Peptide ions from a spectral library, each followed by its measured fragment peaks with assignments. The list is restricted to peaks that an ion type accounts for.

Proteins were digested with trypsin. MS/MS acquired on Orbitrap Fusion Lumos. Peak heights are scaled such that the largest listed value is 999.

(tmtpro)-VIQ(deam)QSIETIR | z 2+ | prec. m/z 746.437
288.202,999 y_2
305.214,215 cleaved tag
372.224,196 y_3-NH3
376.289,273 a_1
389.250,533 y_3
404.283,668 b_1
517.366,254 b_2
518.292,155 y_4
646.405,287 b_3
737.433,254 parent-H2O^2
846.466,333 y_7
861.502,341 b_5
975.511,191 y_8
1088.592,766 y_9
1103.616,276 b_7
1187.654,262 b_8-NH3
1204.662,367 b_8
Est. probability: 99%

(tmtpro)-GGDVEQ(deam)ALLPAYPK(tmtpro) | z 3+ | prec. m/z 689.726
274.690,109 y_2^2
305.215,77 cleaved tag
332.160,66 internal PAY
451.319,312 y_1
534.284,158 b_3
548.372,999 y_2
633.347,379 b_4
711.435,157 y_3
762.391,400 b_5
879.521,270 y_5
891.434,258 b_6
962.474,556 b_7
1075.559,231 b_8
Est. probability: 99%

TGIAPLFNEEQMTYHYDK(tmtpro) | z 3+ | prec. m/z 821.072
159.076,171 b_2
183.149,440 internal PL-CO
211.144,302 internal PL
262.118,68 internal FN
272.160,999 b_3
273.134,84 internal YH-CO
282.181,70 internal IAP
301.129,76 internal YH
305.214,72 cleaved tag
315.202,59 a_4
325.186,108 b_4-H2O
343.197,153 b_4
358.212,143 internal PLF
373.136,74 internal NEE
433.737,300 y_4^2
440.249,63 b_5
451.319,435 y_1
472.253,86 internal PLFN
501.194,69 internal NEEQ
515.269,85 y_5^2
565.794,98 y_6^2
566.346,597 y_2
601.297,140 internal PLFNE
631.313,133 y_7^2
686.829,128 y_8-NH3^2
695.342,65 y_8^2
729.408,894 y_3
730.341,144 internal PLFNEE
750.858,86 y_9-H2O^2
759.864,135 y_9^2
824.387,196 y_10^2
858.394,103 b_15-NH3^2
866.467,638 y_4
872.402,60 y_11-H2O^2
872.895,95 y_11-NH3^2
881.405,351 y_11^2
945.932,69 y_12-H2O^2
946.431,124 y_12-NH3^2
954.939,681 y_12^2
1002.972,77 y_13-NH3^2
1011.486,220 y_13^2
1029.530,365 y_5
1051.008,88 y_14-H2O^2
1051.501,130 y_14-NH3^2
1060.009,391 y_14^2
1130.578,313 y_6
1261.623,160 y_7
1372.646,81 y_8-NH3
1389.678,89 y_8
1518.713,82 y_9
1761.805,81 y_11
Est. probability: 99%

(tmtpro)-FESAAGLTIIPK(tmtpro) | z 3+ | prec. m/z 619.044
215.139,31 internal LT
254.149,110 internal GLT-H2O
272.160,26 internal GLT
274.690,138 y_2^2
305.214,56 cleaved tag
451.319,305 y_1
452.282,30 b_1
548.372,999 y_2
581.323,49 b_2
650.345,41 b_3-H2O
661.457,104 y_3
668.357,96 b_3
711.398,26 a_4
721.380,47 b_4-H2O
739.393,243 b_4
774.539,16 y_4
810.431,297 b_5
867.453,460 b_6
952.542,26 a_7
980.533,74 b_7
1063.573,234 b_8-H2O
1081.584,86 b_8
1176.663,13 b_9-H2O
1194.668,17 b_9
Est. probability: 99%